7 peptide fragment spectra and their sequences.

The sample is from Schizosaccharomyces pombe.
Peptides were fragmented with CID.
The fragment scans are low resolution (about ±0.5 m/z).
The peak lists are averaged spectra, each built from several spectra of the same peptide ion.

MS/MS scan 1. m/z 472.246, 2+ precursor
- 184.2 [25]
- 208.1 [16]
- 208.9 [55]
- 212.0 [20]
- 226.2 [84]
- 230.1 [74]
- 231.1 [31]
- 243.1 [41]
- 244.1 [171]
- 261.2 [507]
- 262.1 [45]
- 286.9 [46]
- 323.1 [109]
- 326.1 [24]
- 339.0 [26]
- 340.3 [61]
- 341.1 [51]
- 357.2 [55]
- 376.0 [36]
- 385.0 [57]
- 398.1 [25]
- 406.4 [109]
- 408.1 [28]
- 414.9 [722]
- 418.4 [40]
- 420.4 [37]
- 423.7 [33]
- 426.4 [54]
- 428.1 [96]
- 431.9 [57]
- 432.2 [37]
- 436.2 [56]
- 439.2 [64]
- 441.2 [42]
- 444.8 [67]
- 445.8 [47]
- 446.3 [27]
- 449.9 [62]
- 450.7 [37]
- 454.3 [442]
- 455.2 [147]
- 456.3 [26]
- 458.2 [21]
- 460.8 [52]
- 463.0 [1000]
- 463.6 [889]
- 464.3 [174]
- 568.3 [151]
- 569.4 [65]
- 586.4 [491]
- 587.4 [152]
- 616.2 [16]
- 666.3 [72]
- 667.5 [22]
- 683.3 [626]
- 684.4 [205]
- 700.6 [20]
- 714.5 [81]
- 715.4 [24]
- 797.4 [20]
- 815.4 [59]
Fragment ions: 261.2 y2, 586.4 y5, 714.5 y6, 414.9 y7++, 230.1 b2, 568.3 b5, 683.3 b6, 797.4 b7, 244.1 y2-NH3, 212.0 b2-H2O, 666.3 b6-NH3, 463.0 prec-H2O++, 587.4 y5 13C, 684.4 b6 13C, 715.4 y6 13C
Rank 1: DNKPLDNK
Reliability: almost certain, 99%
Mods: none | Matched intensity: 54% | Backbone bonds with an ion: 6 of 7

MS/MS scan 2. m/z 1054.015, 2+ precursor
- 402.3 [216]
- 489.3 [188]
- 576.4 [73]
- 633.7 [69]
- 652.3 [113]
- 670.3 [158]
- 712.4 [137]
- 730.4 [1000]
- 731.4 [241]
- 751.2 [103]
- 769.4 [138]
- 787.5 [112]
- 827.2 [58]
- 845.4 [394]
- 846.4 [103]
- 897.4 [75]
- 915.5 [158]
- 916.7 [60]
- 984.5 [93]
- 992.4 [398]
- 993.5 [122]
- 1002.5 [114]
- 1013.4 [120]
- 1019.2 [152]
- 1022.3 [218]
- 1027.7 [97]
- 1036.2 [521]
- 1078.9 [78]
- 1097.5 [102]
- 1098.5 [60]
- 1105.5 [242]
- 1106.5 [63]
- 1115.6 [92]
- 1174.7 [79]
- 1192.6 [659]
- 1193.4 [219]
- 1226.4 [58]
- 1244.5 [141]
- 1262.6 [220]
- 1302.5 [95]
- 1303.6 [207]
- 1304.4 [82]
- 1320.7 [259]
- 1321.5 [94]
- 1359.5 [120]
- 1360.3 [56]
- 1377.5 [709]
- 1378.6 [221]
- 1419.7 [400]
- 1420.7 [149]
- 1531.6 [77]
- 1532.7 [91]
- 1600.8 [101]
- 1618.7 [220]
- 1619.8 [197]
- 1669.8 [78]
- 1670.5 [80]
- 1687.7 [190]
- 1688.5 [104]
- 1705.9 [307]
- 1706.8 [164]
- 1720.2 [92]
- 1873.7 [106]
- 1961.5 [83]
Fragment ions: 402.3 y4, 489.3 y5, 576.4 y6, 730.4 y8, 845.4 y9, 992.4 y10, 1105.5 y11, 1192.6 y12, 1320.7 y13, 1419.7 y14, 1532.7 y15, 1619.8 y16, 787.5 b8, 915.5 b9, 1002.5 b10, 1115.6 b11, 1262.6 b12, 1377.5 b13, 1531.6 b15, 1618.7 b16, 1705.9 b17, 712.4 y8-H2O, 1174.7 y12-H2O, 1303.6 y13-NH3, 670.3 b7-H2O, 769.4 b8-H2O, 897.4 b9-H2O, 984.5 b10-H2O, 1600.8 b16-H2O, 731.4 y8 13C, 846.4 y9 13C, 993.5 y10 13C, 1106.5 y11 13C, 1193.4 y12 13C, 1304.4 y13-NH3 13C, 1321.5 y13 13C, 1378.6 b13 13C, 1420.7 y14 13C, 1706.8 b17 13C
Rank 1: DGTITSIVQSLM[Oxidation]DPGSSPASK
Reliability: almost certain, 99%
Mods: oxidation on M12 | Matched intensity: 74% | Backbone bonds with an ion: 12 of 20

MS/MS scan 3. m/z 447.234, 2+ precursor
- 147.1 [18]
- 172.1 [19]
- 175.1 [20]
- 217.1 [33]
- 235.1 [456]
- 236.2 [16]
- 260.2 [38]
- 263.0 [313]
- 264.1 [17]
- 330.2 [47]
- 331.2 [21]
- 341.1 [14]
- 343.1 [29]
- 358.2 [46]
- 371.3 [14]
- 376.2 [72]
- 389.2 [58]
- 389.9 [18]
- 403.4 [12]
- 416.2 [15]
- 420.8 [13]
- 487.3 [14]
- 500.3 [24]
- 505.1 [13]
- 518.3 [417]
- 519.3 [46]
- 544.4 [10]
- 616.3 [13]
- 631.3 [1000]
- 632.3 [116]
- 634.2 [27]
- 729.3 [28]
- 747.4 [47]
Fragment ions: 147.1 y1, 260.2 y2, 389.2 y3, 518.3 y4, 631.3 y5, 263.0 b2, 376.2 b3, 634.2 b5, 747.4 b6, 500.3 y4-H2O, 358.2 b3-H2O, 729.3 b6-H2O, 235.1 a2, 519.3 y4 13C, 632.3 y5 13C
Rank 1: DFIEEIK
Reliability: almost certain, 99%
Mods: none | Matched intensity: 89% | Backbone bonds with an ion: 5 of 6

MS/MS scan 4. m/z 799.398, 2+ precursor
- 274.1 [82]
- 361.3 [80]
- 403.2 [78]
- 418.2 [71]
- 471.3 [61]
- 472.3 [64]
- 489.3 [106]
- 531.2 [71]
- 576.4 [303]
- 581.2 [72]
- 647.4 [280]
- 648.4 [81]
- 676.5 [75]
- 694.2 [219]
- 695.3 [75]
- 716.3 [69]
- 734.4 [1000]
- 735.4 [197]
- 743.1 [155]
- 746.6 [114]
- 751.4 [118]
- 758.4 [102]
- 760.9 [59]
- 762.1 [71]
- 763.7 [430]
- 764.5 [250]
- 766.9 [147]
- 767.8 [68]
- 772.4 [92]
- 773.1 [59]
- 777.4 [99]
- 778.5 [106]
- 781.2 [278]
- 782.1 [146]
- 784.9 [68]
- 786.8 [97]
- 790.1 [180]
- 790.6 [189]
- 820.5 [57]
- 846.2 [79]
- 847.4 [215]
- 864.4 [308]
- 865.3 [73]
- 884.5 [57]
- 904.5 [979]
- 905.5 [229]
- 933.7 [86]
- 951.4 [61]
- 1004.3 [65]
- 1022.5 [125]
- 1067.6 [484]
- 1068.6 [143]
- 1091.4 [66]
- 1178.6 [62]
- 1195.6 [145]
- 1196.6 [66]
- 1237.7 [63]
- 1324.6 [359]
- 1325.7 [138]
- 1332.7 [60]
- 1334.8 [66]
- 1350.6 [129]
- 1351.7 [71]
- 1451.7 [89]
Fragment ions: 361.3 y3, 489.3 y4, 576.4 y5, 647.4 y6, 734.4 y7, 904.5 y9, 1067.6 y10, 1195.6 y11, 1324.6 y12, 743.1 y13++, 274.1 b2, 403.2 b3, 531.2 b4, 694.2 b5, 751.4 b6, 864.4 b7, 951.4 b8, 1022.5 b9, 1237.7 b11, 1350.6 b12, 1451.7 b13, 471.3 y4-H2O, 472.3 y4-NH3, 716.3 y7-H2O, 1178.6 y11-NH3, 1004.3 b9-H2O, 1091.4 b10-H2O, 1332.7 b12-H2O, 847.4 y8 or b7-NH3, 790.6 prec-H2O++, 648.4 y6 13C, 695.3 b5 13C, 735.4 y7 13C, 865.3 b7 13C, 905.5 y9 13C, 1068.6 y10 13C, 1196.6 y11 13C, 1325.7 y12 13C, 1351.7 b12 13C
Rank 1: IC[Carbamidomethyl]EQYGLSASQITK
Reliability: almost certain, 99%
Mods: carbamidomethylation on C2 | Matched intensity: 71% | Backbone bonds with an ion: 13 of 13

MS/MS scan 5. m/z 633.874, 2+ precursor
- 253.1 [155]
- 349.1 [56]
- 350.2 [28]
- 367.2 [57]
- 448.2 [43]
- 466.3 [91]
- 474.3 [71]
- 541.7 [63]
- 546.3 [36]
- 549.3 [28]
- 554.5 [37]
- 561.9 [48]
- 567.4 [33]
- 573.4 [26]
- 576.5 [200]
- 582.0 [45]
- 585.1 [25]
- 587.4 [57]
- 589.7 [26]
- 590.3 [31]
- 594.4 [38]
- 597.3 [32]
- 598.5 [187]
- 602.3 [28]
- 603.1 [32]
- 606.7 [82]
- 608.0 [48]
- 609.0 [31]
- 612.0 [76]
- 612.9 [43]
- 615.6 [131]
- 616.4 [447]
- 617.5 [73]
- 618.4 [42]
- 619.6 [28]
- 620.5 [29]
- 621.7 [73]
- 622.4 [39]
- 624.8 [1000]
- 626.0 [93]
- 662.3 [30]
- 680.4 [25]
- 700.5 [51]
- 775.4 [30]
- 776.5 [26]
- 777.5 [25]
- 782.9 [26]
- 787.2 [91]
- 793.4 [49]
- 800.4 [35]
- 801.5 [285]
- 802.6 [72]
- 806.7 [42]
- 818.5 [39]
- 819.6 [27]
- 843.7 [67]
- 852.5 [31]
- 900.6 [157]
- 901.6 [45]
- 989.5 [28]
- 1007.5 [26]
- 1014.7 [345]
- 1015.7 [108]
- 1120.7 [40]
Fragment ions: 474.3 y4, 587.4 y5, 700.5 y6, 801.5 y7, 900.6 y8, 1014.7 y9, 576.5 y10++, 253.1 b2, 367.2 b3, 466.3 b4, 680.4 b6, 793.4 b7, 1007.5 b9, 1120.7 b10, 349.1 b3-H2O, 448.2 b4-H2O, 549.3 b5-H2O, 662.3 b6-H2O, 775.4 b7-H2O, 989.5 b9-H2O, 624.8 prec-H2O++, 802.6 y7 13C, 901.6 y8 13C, 1015.7 y9 13C
Rank 1: DHNVTLITLLK
Reliability: almost certain, 99%
Mods: none | Matched intensity: 56% | Backbone bonds with an ion: 9 of 10

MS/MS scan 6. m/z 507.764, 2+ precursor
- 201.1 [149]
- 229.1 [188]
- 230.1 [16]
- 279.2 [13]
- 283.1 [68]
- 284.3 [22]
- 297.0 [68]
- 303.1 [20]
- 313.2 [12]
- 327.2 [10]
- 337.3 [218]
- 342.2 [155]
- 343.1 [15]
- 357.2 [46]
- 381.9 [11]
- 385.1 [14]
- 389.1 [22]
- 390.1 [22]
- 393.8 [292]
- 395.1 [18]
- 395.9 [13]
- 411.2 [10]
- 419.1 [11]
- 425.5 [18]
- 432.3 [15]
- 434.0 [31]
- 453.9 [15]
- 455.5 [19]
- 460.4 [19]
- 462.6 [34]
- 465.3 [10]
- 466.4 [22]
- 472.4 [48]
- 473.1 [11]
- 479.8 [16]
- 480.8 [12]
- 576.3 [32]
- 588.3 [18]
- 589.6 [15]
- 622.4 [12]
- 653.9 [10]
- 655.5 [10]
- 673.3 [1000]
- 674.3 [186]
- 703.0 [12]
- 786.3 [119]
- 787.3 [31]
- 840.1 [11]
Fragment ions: 303.1 y2, 576.3 y5, 673.3 y6, 337.3 y6++, 786.3 y7, 393.8 y7++, 229.1 b2, 342.2 b3, 201.1 a2, 674.3 y6 13C, 787.3 y7 13C
Rank 1: DILPSGEQR
Reliability: almost certain, 99%
Mods: none | Matched intensity: 76% | Backbone bonds with an ion: 4 of 8

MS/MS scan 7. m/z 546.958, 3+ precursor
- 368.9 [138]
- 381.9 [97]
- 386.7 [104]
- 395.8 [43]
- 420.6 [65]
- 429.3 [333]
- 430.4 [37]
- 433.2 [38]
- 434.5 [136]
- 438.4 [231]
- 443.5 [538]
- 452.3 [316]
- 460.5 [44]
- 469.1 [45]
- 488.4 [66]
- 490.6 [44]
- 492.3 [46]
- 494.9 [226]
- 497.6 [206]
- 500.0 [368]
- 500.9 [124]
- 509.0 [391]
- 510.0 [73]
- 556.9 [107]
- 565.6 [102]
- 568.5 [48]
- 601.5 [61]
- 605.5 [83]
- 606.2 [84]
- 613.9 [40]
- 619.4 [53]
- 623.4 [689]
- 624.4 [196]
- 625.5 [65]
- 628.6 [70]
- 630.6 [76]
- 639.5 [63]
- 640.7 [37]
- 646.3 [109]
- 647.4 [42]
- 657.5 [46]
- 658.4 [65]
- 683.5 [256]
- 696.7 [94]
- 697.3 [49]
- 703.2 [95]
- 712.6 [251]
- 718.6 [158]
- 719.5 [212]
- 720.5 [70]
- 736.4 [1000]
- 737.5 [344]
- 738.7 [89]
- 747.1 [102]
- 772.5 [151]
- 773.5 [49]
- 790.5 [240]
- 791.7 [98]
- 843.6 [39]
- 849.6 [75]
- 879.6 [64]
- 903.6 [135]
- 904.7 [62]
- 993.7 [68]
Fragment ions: 623.4 y5, 736.4 y6, 368.9 y6++, 849.6 y7, 993.7 y9, 497.6 y9++, 646.3 b6, 703.2 b7, 790.5 b8, 395.8 b8++, 903.6 b9, 452.3 b9++, 509.0 b10++, 639.5 b12++, 696.7 b13++, 747.1 b14++, 492.3 y4-NH3, 719.5 y6-NH3, 386.7 b8-H2O++, 443.5 b9-H2O++, 500.0 b10-H2O++, 556.9 b11-H2O++, 624.4 y5 13C, 647.4 b6 13C, 720.5 y6-NH3 13C, 737.5 y6 13C, 904.7 b9 13C
Rank 1: GRDLGFGSILNFNTK
Reliability: almost certain, 99%
Mods: none | Matched intensity: 62% | Backbone bonds with an ion: 8 of 14